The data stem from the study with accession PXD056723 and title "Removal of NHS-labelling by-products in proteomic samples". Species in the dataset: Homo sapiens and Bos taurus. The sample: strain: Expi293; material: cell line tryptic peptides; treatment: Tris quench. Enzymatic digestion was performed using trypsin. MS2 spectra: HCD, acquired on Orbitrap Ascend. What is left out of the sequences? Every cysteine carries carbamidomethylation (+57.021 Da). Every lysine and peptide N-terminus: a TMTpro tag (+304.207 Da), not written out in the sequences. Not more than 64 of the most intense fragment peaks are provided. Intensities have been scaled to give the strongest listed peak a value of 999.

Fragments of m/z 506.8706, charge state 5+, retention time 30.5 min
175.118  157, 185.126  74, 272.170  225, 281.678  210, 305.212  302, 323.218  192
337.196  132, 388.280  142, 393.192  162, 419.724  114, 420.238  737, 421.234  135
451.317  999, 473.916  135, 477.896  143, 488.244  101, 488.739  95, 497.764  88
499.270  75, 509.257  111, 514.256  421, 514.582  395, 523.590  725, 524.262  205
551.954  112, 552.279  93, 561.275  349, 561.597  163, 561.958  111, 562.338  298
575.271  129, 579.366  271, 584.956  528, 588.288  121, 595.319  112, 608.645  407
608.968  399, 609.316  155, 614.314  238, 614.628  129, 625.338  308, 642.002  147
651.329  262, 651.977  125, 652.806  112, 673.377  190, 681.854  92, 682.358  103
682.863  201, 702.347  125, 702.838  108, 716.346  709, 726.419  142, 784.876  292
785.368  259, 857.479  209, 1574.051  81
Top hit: DFRDHAEQQHIAAQQK - 99%
Precursor error: -6.6 ppm | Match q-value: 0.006 | Neutral mass: 2529.317 Da | Order not fixed by the main ion series: F2-D4, A6-E7
Labelled peaks:
451.317,y(1)+
579.366,y(2)+
420.238,b(1)+
419.724,b(4)++
488.244,b(5)++
588.288,b(7)++
716.346,b(9)++
477.896,b(9)+++
784.876,b(10)++
523.590,b(10)+++
561.275,b(11)+++
584.956,b(12)+++
608.645,b(13)+++
651.329,b(14)+++
562.338,y(2)-NH3+
281.678,y(2)-NH3++
185.126,int(IA)
305.212,whole tag